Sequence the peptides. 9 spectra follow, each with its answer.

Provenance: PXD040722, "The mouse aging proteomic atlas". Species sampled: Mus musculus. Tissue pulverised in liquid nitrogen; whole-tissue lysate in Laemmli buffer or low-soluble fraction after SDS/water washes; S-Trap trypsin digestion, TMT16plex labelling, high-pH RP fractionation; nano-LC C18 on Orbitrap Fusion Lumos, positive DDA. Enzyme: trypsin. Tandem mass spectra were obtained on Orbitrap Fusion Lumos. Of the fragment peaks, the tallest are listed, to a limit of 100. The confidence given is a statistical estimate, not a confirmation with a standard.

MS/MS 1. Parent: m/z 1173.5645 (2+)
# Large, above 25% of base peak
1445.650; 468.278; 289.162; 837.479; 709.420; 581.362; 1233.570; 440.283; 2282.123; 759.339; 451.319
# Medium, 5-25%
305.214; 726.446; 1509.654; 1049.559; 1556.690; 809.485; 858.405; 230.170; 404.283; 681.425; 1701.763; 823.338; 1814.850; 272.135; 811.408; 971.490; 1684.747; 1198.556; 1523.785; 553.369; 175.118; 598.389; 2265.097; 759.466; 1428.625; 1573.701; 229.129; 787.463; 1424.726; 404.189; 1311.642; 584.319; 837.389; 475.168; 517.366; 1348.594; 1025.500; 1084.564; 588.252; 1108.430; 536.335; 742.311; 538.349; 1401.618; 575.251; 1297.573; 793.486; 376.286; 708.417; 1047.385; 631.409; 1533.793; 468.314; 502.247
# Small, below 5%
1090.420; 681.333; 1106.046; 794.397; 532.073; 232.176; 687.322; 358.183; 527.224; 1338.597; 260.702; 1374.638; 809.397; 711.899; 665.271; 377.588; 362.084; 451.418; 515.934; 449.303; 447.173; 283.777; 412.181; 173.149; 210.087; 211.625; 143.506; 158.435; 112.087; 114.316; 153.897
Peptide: [+304.2071]-YLQQPDC[+45.9877]LLVGTNM[+15.9949]DNR, 90%
Assigned peaks:
- y13-CH4SO, 1445.650
- b1, 468.278
- y2, 289.162
- b4, 837.479
- b3, 709.420
- b2, 581.362
- y11-CH4SO, 1233.570
- a1, 440.283
- y7-CH4SO, 759.339
- intact tag, 305.214
- y13, 1509.654
- b6, 1049.559
- a4, 809.485
- y8-CH4SO, 858.405
- a3, 681.425
- y15-CH4SO, 1701.763
- y7, 823.338
- y16-CH4SO, 1814.850
- y2-NH3, 272.135
- y9-CH4SO, 971.490
- b7, 1198.556
- b10, 1523.785
- a2, 553.369
- y1, 175.118
- y14-CH4SO, 1573.701
- b9, 1424.726
- y3, 404.189
- b8, 1311.642
- PDC[+45.9877]L internal, 475.168
- y12-CH4SO, 1348.594
- PDC[+45.9877]LL internal, 588.252
- y11, 1297.573
- PDC[+45.9877]LLV internal, 687.322
- y5, 665.271
- PDC[+45.9877] internal, 362.084
- imm(R-NH3), 112.087

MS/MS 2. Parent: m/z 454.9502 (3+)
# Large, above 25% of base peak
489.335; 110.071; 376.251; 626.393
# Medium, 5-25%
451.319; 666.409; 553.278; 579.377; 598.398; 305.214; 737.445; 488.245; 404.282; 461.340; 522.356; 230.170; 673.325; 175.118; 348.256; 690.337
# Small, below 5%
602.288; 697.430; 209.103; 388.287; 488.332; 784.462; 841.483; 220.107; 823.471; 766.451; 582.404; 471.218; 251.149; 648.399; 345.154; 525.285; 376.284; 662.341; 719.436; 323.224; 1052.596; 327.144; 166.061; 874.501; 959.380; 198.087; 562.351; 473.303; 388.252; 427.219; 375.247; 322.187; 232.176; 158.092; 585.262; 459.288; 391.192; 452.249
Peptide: (+304.21)-ALHASGAK(+304.21), 99%
Cleavages seen: 7 of 7
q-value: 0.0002
Assigned peaks:
- b2, 489.335
- imm(H), 110.071
- b1, 376.251
- b3, 626.393
- y1, 451.319
- y4, 666.409
- y3, 579.377
- a3, 598.398
- intact tag, 305.214
- y5, 737.445
- a2, 461.340
- y2, 522.356
- a1, 348.256
- b4, 697.430
- HA internal, 209.103
- b5, 784.462
- b6, 841.483
- b6-H2O, 823.471
- b5-H2O, 766.451
- LH internal, 251.149
- y4-H2O, 648.399
- y5-H2O, 719.436
- y6, 874.501
- y3-NH3, 562.351
- LHA internal, 322.187

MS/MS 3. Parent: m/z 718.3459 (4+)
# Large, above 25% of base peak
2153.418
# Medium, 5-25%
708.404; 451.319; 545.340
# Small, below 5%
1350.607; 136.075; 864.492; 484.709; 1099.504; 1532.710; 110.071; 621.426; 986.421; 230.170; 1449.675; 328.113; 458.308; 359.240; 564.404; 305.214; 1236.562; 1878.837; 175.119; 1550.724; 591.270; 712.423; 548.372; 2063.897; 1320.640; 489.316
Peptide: [+304.2071]-C[+45.9877]HYMTIHNVTPDDEGVYSVIAR, 90%
Assigned peaks:
- y6, 708.404
- y5, 545.340
- b8, 1350.607
- imm(Y), 136.075
- y8, 864.492
- b5-H2O++, 484.709
- b6, 1099.504
- b10-H2O, 1532.710
- imm(H), 110.071
- b5, 986.421
- b9, 1449.675
- PDD internal, 328.113
- y4, 458.308
- y3, 359.240
- intact tag, 305.214
- b7, 1236.562
- y1, 175.119
- b10, 1550.724
- b2, 591.270
- b15, 2063.897
- y12, 1320.640

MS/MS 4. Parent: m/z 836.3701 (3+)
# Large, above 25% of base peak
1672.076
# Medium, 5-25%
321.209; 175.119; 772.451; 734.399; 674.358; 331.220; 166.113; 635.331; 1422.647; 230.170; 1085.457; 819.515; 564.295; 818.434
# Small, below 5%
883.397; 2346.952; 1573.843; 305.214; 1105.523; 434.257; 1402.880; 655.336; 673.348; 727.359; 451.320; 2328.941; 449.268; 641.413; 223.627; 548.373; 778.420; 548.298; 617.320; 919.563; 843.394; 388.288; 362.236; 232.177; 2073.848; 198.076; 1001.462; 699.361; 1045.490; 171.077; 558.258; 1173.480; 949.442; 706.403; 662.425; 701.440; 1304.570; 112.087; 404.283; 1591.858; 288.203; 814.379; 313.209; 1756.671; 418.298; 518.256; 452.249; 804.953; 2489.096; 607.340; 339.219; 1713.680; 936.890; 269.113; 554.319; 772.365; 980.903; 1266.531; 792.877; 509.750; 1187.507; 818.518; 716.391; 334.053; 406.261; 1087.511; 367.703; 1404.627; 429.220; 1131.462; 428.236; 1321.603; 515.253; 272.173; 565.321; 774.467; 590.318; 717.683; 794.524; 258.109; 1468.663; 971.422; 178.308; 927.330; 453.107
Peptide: [+304.2071]-ENSVC[+45.9877]SDTSESSAADVEDRR, 90%
Assigned peaks:
- y1, 175.119
- b4, 734.399
- y5, 674.358
- y2, 331.220
- y2++, 166.113
- b3, 635.331
- y13, 1422.647
- b7, 1085.457
- b5, 883.397
- intact tag, 305.214
- y10, 1105.523
- b1, 434.257
- y3++, 223.627
- b2, 548.298
- b3-H2O, 617.320
- y7-NH3, 843.394
- y19, 2073.848
- y9-NH3, 1001.462
- y4-NH3, 558.258
- a4, 706.403
- y12-NH3, 1304.570
- imm(R-NH3), 112.087
- y2-H2O, 313.209
- y16-NH3, 1756.671
- a3, 607.340
- y17++, 936.890
- y6-NH3, 772.365
- y9++, 509.750
- b4-H2O, 716.391
- a1, 406.261
- y10-H2O, 1087.511
- y13-H2O, 1404.627
- y3-NH3, 429.220
- y3-H2O, 428.236
- y12, 1321.603
- AAD internal, 258.109
- C[+45.9877]SDT internal, 453.107

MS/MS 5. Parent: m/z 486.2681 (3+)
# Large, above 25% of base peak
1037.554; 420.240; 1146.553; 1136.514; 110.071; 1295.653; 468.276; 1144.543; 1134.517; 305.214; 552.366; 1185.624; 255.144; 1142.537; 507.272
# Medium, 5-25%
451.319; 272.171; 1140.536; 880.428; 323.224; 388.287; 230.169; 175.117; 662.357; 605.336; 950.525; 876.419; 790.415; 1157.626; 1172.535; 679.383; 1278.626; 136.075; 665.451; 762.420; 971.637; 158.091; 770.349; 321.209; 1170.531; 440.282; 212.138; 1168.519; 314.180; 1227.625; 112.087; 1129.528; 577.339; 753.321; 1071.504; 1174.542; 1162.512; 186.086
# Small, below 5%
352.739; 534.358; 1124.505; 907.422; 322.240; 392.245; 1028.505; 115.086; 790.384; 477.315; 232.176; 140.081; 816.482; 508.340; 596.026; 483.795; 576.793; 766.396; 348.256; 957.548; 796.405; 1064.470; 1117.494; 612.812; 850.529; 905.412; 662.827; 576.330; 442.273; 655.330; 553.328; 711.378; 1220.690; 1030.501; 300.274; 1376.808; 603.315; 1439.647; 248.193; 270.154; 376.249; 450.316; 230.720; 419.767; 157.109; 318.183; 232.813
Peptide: [+304.2071]-DSPC[+45.9877]K[+304.2071]PR, 90%
Assigned peaks:
- y6, 1037.554
- b1, 420.240
- intact tag, 305.214
- b5, 1185.624
- y2-NH3, 255.144
- b2, 507.272
- y2, 272.171
- y1, 175.117
- y5, 950.525
- a5, 1157.626
- y1-NH3, 158.091
- imm(R-NH3), 112.087
- b4, 753.321
- y3++, 352.739
- a1, 392.245
- a3, 576.330
- y1-H2O, 157.109

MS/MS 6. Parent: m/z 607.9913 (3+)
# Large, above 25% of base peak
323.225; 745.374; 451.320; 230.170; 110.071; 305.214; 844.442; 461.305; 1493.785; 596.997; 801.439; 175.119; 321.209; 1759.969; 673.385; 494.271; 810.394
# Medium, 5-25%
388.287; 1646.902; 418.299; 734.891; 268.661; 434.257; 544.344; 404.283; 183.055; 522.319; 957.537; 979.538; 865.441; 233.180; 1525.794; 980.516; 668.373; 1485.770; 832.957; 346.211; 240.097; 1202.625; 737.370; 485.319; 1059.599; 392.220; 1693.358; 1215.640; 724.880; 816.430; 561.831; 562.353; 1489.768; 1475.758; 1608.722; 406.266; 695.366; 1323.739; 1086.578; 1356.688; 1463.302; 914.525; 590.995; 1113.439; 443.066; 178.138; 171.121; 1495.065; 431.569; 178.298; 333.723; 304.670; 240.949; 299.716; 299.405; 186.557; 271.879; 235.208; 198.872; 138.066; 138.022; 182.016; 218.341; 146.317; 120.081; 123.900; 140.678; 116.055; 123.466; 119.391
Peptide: (+304.21)-VGM(+15.99)EQLVHNATFR, 99%
Cleavages seen: 7 of 12
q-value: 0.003
Assigned peaks:
- y6, 745.374
- imm(H), 110.071
- intact tag, 305.214
- y7, 844.442
- b2, 461.305
- b5-CH4SO, 801.439
- y1, 175.119
- b4-CH4SO, 673.385
- y4, 494.271
- b3-CH4SO, 544.344
- b1, 404.283
- b5, 865.441
- b6-CH4SO, 914.525
- imm(F), 120.081

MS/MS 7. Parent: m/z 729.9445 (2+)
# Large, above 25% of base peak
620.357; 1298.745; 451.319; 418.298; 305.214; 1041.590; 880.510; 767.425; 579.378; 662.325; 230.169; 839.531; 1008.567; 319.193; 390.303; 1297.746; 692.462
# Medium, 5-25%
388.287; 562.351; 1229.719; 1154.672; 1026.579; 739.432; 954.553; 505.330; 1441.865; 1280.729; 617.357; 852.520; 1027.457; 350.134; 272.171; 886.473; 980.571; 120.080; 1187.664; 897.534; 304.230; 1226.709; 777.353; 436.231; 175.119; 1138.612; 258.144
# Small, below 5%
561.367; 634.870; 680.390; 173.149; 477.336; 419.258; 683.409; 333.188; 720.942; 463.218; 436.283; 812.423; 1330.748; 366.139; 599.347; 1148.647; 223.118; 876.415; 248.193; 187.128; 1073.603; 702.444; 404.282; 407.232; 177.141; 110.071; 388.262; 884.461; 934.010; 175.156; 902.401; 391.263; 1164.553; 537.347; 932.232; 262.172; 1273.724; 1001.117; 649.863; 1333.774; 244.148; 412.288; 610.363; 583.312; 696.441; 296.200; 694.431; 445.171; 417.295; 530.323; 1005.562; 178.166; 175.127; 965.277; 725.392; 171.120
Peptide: (+304.21)-ISDFLQK(+304.21), 99%
Cleavages seen: 6 of 6
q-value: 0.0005
Assigned peaks:
- b3, 620.357
- y1, 451.319
- b1, 418.298
- intact tag, 305.214
- y6, 1041.590
- b5, 880.510
- b4, 767.425
- y2, 579.378
- y4, 839.531
- b6, 1008.567
- a1, 390.303
- y3, 692.462
- y2-NH3, 562.351
- a4, 739.432
- y5, 954.553
- b2, 505.330
- a5, 852.520
- SDF internal, 350.134
- a6, 980.571
- imm(F), 120.080
- y2-H2O, 561.367
- a2, 477.336
- parent-H2O++, 720.942
- SDFL internal, 463.218

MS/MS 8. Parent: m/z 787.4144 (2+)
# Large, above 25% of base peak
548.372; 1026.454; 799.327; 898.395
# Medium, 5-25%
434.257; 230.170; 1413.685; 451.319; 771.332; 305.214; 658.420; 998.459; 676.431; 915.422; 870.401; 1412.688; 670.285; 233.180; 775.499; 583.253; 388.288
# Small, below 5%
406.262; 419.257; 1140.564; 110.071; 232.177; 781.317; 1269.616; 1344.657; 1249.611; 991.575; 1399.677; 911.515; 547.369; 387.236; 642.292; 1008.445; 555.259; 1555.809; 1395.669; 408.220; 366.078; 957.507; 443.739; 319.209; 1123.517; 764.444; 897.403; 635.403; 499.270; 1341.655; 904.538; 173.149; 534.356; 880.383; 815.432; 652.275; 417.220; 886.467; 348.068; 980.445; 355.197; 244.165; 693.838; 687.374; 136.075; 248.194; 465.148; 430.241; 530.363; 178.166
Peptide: [+304.2071]-EC[+45.9877]SEVQPK[+304.2071], 90%
Assigned peaks:
- y2, 548.372
- b6, 1026.454
- b4, 799.327
- b5, 898.395
- b1, 434.257
- y1, 451.319
- a4, 771.332
- intact tag, 305.214
- y3-H2O, 658.420
- a6, 998.459
- y3, 676.431
- a5, 870.401
- b3, 670.285
- y4, 775.499
- b2, 583.253
- a1, 406.262
- y7, 1140.564
- b4-H2O, 781.317
- y6, 991.575
- a3, 642.292
- b6-H2O, 1008.445
- a2, 555.259
- C[+45.9877]SE internal, 366.078
- b7, 1123.517
- y5, 904.538
- b5-H2O, 880.383
- b3-H2O, 652.275
- C[+45.9877]SE-H2O internal, 348.068
- C[+45.9877]SEV internal, 465.148
- y2-H2O, 530.363

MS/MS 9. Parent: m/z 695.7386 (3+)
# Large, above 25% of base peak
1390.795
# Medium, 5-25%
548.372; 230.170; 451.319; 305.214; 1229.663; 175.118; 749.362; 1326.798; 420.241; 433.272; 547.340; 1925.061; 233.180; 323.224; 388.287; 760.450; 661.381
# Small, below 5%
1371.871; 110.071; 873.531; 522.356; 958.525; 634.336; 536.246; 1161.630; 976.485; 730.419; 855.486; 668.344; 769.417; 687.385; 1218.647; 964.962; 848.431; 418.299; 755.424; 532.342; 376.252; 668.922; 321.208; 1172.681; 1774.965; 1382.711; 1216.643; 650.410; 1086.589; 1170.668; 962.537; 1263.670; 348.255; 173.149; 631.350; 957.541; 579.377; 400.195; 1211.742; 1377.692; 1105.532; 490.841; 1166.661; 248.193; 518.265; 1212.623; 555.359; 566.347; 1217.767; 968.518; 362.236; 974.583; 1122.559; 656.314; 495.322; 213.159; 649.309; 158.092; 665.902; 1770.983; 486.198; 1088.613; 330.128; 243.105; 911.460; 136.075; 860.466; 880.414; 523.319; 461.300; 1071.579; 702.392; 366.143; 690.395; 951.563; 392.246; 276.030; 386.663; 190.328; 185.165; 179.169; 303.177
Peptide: (+304.21)-DVDDVQEK(+304.21)PK(+304.21), 99%
Cleavages seen: 8 of 9
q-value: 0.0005
Assigned peaks:
- y2, 548.372
- y1, 451.319
- intact tag, 305.214
- b4, 749.362
- b1, 420.241
- b3, 634.336
- b6, 976.485
- b8++, 769.417
- b5, 848.431
- y6++, 668.922
- b7, 1105.532
- y3++, 490.841
- y4++, 555.359
- a1, 392.246